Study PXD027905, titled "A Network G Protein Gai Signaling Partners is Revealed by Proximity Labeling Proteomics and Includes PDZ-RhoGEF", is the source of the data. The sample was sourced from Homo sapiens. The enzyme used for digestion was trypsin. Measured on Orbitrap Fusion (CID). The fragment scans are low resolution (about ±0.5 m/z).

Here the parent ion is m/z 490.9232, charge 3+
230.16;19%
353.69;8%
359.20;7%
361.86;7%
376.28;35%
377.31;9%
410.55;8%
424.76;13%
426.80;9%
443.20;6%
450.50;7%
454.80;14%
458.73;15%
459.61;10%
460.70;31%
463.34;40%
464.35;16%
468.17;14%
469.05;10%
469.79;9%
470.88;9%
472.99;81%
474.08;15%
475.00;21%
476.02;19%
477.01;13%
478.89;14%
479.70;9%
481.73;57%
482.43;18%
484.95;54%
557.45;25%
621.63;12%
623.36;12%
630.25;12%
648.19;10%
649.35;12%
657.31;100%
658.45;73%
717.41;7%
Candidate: (+229.16)-RTC(+57.02)SNC(+57.02)SK(+229.16)
Chance of being right: 90%
Mods: a TMT 6/10/11-plex tag on the N-terminus, carbamidomethylation on C3, carbamidomethylation on C6 and a TMT 6/10/11-plex tag on K8
Elemental formula: C52[13C]8H105N17[15N]2O19S2
Precursor mass error: -0.5 ppm
Protein match: Zinc finger MYM-type protein 1 (ZMYM1, Q5SVZ6)
Organism: Homo sapiens
Neutral mass: 1469.748 Da
Labelled peaks: 376.28 = y(1) | 377.31 = y(1) isotope | 424.76 = b(5)^2+ | 463.34 = y(2) | 464.35 = y(2) isotope | 484.95 = precursor-H2O^3+ | 623.36 = y(3) | 630.25 = b(3)-NH3 | 717.41 = b(4)-NH3